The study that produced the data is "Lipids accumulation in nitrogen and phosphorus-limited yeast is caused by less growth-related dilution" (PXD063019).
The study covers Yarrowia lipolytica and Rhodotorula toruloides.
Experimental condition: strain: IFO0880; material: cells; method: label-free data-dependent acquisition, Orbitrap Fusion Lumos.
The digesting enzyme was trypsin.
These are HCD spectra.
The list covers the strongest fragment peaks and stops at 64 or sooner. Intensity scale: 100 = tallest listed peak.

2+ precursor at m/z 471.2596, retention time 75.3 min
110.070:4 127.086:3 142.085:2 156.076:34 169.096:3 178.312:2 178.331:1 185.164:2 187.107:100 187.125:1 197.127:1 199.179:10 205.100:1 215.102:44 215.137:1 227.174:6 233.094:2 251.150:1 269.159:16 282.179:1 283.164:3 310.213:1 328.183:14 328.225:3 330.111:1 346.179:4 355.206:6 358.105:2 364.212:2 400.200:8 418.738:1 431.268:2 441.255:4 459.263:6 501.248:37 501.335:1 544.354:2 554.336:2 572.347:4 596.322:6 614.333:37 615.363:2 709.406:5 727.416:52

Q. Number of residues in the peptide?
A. Its length is 8 residues.

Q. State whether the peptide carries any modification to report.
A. The answer is no.

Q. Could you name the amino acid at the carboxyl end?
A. Histidine, symbol H.

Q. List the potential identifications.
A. {"DVLLTMLH": "99%"}

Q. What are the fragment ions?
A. 156.076 [y1]; 269.159 [y2]; 400.200 [y3]; 501.248 [y4]; 614.333 [y5]; 727.416 [y6]; 364.212 [y6^2]; 215.102 [b2]; 328.183 [b3]; 251.150 [y2-H2O]; 596.322 [y5-H2O]; 709.406 [y6-H2O]; 355.206 [y6-H2O^2]; 187.107 [a2]; 197.127 [LT-H2O internal]; 199.179 [LL-CO internal]; 205.100 [TM-CO internal]; 215.137 [LT internal]; 227.174 [LL internal]; 233.094 [TM internal]; 310.213 [LLT-H2O internal]; 328.225 [LLT internal]; 346.179 [LTM internal]; 459.263 [LLTM internal]; 110.070 [imm. H]